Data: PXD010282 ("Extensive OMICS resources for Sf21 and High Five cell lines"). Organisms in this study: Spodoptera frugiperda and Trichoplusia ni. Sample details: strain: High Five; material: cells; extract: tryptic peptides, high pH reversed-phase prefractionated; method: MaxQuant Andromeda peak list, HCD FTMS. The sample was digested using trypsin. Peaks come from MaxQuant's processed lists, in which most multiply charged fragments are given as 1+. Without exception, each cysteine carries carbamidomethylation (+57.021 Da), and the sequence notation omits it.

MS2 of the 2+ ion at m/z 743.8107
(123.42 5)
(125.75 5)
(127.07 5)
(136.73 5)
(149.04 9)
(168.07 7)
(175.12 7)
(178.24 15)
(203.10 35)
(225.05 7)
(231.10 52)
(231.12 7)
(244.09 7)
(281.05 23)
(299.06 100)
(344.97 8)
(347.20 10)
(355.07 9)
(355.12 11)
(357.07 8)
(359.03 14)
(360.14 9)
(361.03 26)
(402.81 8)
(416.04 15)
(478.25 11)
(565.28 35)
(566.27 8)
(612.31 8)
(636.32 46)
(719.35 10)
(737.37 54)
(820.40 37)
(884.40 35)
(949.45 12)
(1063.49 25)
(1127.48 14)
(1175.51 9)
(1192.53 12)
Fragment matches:
175.12 y1
347.20 y3
478.25 y4
565.28 y5
636.32 y6
737.37 y7
884.40 y8
1127.48 y10
231.10 b2
360.14 b3
719.35 y7-H2O
820.40 y8-CH4SO
1063.49 y10-CH4SO
1192.53 y11-CH4SO
203.10 a2
244.09 internal EN
Peptide candidates:
#1 TEENEM[Oxidation]TASMTAR - near certain, 99%
Theoretical neutral mass: 1485.6076 Da; Explained intensity: 55%; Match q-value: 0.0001; Protein: Uncharacterized abhydrolase domain-containing protein DDB_G0269086-like (LOC113499605, A0A7E5W617); Residues: 487-499; Precursor neutral mass: 1485.607 Da; Order not shown by the fragments: T1-E2, N4-E5, T11-A12